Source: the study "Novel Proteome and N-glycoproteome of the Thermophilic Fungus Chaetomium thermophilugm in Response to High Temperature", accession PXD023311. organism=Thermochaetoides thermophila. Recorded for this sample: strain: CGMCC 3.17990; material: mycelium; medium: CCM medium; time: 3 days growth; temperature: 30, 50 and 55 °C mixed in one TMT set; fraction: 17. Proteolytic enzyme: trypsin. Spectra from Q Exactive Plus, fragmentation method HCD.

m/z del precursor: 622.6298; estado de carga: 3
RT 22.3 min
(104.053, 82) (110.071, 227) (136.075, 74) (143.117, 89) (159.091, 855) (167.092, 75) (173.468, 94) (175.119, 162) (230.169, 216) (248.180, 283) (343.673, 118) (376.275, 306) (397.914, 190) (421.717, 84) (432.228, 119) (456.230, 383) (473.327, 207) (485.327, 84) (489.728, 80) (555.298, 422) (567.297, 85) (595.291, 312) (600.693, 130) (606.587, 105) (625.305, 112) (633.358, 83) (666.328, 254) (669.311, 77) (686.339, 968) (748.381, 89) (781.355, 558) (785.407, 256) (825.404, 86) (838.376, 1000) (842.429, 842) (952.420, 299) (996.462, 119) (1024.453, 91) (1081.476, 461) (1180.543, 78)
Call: [+229.1629]-DSYADGWGVMVSH[+57.0215]R (75%)
Measured neutral mass: 1864.868 Da
Assignments: 175.119 [y1]; 456.230 [y3]; 555.298 [y4]; 686.339 [y5]; 343.673 [y5^2+]; 785.407 [y6]; 842.429 [y7]; 421.717 [y7^2+]; 432.228 [b2]; 595.291 [b3]; 666.328 [b4]; 781.355 [b5]; 838.376 [b6]; 1024.453 [b7]; 1081.476 [b8]; 1180.543 [b9]; 669.311 [y5-NH3]; 825.404 [y7-NH3]; 567.297 [a3]; 996.462 [a7]; 104.053 [M immonium]; 110.071 [H immonium]; 136.075 [Y immonium]; 159.091 [W immonium]; 230.169 [tag ion]